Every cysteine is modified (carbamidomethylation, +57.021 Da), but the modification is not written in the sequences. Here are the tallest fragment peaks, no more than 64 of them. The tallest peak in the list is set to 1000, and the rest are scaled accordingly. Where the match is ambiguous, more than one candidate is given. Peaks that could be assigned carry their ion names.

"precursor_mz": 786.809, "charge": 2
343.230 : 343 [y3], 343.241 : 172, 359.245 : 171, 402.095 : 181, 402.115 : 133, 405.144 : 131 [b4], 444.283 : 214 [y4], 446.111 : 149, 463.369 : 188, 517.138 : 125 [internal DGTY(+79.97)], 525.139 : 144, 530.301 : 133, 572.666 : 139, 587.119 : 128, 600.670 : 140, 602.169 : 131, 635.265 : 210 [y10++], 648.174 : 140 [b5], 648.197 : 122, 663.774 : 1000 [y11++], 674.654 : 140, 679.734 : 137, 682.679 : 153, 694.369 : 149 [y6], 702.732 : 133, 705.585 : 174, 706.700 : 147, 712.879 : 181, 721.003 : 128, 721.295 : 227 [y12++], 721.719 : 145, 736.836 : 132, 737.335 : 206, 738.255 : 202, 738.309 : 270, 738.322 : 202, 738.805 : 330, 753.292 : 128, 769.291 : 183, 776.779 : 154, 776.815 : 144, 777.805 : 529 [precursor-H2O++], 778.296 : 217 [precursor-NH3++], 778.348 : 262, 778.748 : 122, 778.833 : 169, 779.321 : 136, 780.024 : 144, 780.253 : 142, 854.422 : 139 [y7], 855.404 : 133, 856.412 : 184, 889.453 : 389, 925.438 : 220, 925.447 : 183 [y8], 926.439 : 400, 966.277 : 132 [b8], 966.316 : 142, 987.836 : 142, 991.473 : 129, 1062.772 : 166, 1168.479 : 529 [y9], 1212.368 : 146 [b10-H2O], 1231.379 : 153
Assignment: MDGTY(+79.97)ACSYTPVK [0.99]
Formula: C64H98N15O25PS2
Protein's organism: Homo sapiens
Neutral mass: 1571.603 Da
Residues the ladder does not order: P11-K13

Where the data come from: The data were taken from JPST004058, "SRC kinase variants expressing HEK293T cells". organism=Homo sapiens. Recorded for this sample: strain: HEK293T; material: cell lysate; extract: TiO2 phosphopeptide enrichment. The protease used was trypsin.